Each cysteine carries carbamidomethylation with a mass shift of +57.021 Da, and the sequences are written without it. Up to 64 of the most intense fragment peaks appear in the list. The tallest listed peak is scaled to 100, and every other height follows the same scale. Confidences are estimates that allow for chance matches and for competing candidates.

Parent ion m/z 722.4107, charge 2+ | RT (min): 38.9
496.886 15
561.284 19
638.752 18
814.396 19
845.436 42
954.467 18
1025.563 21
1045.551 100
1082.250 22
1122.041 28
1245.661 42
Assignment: VVSISLGNLDLEGK
ID confidence: strong
Monoisotopic mass: 1442.7981 Da
Intensity explained: 59%
Bonds covered: 4 of 13
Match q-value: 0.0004
Annotation:
561.284: y_5
845.436: y_8
1045.551: y_10
1245.661: y_12

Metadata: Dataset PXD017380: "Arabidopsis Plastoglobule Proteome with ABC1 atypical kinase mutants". The specimen is from Arabidopsis thaliana. Digestion of the proteins employed trypsin. The mass spectrometer used for acquisition was Q Exactive.